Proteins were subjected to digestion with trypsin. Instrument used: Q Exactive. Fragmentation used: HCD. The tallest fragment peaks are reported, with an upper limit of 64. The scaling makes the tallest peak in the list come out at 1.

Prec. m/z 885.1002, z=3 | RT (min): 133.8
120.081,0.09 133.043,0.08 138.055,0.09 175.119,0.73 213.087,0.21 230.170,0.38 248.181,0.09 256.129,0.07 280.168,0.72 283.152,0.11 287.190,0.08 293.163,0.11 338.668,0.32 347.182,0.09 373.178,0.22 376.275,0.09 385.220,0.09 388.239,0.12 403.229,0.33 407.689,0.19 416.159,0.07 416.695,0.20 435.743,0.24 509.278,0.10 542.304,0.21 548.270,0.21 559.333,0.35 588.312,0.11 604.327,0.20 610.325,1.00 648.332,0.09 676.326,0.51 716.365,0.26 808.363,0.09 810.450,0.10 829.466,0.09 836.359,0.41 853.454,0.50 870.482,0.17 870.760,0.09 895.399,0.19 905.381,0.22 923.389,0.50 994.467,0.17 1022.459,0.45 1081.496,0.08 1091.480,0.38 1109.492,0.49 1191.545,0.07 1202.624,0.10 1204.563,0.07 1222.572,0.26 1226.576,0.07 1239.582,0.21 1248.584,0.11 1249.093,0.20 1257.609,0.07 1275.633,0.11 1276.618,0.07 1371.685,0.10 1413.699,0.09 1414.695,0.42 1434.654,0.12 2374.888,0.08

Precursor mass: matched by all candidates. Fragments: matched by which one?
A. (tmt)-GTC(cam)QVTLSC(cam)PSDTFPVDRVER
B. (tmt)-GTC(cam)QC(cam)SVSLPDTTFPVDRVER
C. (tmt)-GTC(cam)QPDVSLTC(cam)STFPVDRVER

B: (tmt)-GTC(cam)QC(cam)SVSLPDTTFPVDRVER.

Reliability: 99%
Assigned peaks: 175.119 y1 +R; 403.229 y3 +VE; 559.333 y4 +R; 280.168 y4(2+); 870.482 y7 +PVD; 435.743 y7(2+); 509.278 y8(2+) +F; 610.325 y10(2+) +TT; 716.365 y12(2+) +PD; 287.190 b1 +(tmt)-G; 388.239 b2 +T; 548.270 b3 +C(cam); 676.326 b4 +Q; 836.359 b5 +C(cam); 923.389 b6 +S; 1022.459 b7 +V; 1109.492 b8 +S; 1222.572 b9 +L; 1434.654 b11 +PD; 385.220 y3-18; 542.304 y4-17; 853.454 y7-17; 1202.624 y10-17; 1413.699 y12-18; 1414.695 y12-17; 905.381 b6-18; 1091.480 b8-18; 1204.563 b9-18; 648.332 a4; 808.363 a5; 895.399 a6; 994.467 a7; 1081.496 a8; 213.087 internal-PD; 120.081 imm. F; 133.043 imm. C(cam); 230.170 intact tag